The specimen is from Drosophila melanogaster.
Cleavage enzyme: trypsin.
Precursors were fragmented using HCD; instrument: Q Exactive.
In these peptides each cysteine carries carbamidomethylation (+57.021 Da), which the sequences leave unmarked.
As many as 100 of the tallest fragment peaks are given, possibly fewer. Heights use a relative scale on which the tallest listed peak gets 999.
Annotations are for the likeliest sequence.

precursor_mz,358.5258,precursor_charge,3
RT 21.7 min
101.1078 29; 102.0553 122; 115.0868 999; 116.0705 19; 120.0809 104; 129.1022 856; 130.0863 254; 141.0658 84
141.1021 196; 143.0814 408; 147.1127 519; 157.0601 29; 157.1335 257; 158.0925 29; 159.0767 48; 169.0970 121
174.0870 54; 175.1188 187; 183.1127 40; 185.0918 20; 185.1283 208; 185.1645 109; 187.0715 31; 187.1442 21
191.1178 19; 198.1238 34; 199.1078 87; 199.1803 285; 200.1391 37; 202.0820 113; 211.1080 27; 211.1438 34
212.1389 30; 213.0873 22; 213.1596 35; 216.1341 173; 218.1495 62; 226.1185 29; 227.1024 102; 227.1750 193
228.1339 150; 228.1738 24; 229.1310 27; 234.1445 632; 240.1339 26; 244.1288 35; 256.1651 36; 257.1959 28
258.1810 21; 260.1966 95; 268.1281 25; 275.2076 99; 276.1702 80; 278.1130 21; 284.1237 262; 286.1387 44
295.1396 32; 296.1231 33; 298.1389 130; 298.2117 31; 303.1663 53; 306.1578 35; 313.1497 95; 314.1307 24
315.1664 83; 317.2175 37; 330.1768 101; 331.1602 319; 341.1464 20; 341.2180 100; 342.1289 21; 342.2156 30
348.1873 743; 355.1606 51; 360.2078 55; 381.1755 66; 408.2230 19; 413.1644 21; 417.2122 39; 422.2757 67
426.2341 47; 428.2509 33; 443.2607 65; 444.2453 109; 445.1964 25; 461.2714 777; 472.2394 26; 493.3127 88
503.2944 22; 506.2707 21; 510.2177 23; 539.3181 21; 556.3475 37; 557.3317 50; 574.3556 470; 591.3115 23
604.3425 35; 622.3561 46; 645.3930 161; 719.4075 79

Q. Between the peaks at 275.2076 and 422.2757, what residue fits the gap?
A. The gap equals 147.0681 and corresponds to phenylalanine (F), which has a residue mass of 147.0684.

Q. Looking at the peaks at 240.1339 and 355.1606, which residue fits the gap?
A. It works out to 115.0267, which fits aspartate (D) (residue mass 115.0269).

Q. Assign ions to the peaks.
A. immonium K 101.11; immonium E 102.06; immonium F 120.08; y1-H2O 129.10; y1-NH3 130.09; a2 141.10; y1 147.11; b2 169.10; a3 212.14; b3 240.13; y2-H2O 257.20; y2-NH3 258.18; y2 275.21; y5-NH3++ 303.17; b4 355.16; y6++ 360.21; y3 422.28; y4 493.31; y5-H2O 604.34; y5 622.36; y6 719.41

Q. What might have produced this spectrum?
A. {"APADPEAFKK": "99%"}

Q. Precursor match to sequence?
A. Calculation gives m/z 358.5257, hence an error of +0.2 ppm.